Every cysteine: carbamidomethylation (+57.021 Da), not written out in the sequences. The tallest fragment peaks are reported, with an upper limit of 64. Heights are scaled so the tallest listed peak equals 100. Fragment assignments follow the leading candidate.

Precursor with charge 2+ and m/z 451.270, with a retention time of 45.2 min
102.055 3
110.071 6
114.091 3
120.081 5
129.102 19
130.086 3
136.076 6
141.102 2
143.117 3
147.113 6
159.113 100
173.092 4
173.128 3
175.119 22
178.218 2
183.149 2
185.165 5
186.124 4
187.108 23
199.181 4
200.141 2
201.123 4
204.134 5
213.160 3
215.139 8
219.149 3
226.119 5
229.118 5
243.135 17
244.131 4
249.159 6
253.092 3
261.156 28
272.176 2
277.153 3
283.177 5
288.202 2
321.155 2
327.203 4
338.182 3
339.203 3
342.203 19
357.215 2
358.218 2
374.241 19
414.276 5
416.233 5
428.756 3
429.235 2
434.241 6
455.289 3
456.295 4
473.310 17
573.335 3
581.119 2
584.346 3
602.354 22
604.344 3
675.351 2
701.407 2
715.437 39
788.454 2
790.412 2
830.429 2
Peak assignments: 147.113 is y1 +K | 261.156 is y2 +N | 374.241 is y3 +I | 473.310 is y4 +V | 602.354 is y5 +E | 715.437 is y6 +I | 358.218 is y6^2+ | 187.108 is b2 +SV | 429.235 is b4 +IE | 129.102 is y1-18 | 130.086 is y1-17 | 244.131 is y2-17 | 357.215 is y3-17 | 584.346 is y5-18 | 159.113 is a2 | 185.165 is int(VI-28) | 201.123 is int(EV-28) | 213.160 is int(VI) | 215.139 is int(IE-28) | 229.118 is int(EV) | 243.135 is int(IE) | 327.203 is int(VIN) | 342.203 is int(VIE) | 455.289 is int(IEVI) | 102.055 is Imm-E
Interpretation: SVIEVINK
Est. probability: 0.99
Molecular formula: C40H72N10O13 | Monoisotopic mass: 900.5280 Da | Share of listed intensity explained: 71% | Bonds covered: 6 of 7 | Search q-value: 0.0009 | Protein: Inactive phospholipase C-like protein 1 (PLCL1, Q15111) | Order taken from the database: S1-V2

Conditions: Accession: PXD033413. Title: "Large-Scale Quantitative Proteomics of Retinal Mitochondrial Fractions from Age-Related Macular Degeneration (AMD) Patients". Organism: Homo sapiens. Conditions of this sample: material: retinal pigment epithelium, organelle-enriched fraction; clinical group: early AMD (Minnesota Grading System stage 2). Protein digestion was performed with trypsin. Instrument = Orbitrap Fusion Lumos.